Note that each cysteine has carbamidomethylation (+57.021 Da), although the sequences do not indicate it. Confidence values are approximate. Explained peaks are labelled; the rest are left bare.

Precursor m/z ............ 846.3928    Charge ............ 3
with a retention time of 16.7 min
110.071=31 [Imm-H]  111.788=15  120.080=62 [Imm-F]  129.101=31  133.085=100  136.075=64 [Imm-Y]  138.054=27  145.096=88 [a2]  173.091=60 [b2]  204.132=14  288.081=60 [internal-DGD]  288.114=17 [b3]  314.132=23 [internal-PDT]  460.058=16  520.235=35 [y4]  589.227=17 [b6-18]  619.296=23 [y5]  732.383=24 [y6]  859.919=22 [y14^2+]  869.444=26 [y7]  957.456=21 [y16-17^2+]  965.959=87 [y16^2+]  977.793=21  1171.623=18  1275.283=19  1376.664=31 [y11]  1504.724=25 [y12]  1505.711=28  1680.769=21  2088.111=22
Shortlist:
#1 TADGDFPDTIQCAYIHLVSREE, 90%
Mods: only the fixed ones
Molecular formula: C109H165N29O39S
Theoretical neutral mass: 2536.1540 Da
Share of listed intensity explained: 68%
From protein: Kallikrein-6 (KLK6, Q92876)
Location: 146-167
Taxon: Homo sapiens
Precursor neutral mass: 2536.157 Da

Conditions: Sample source (organism): Homo sapiens. Fragmentation | HCD.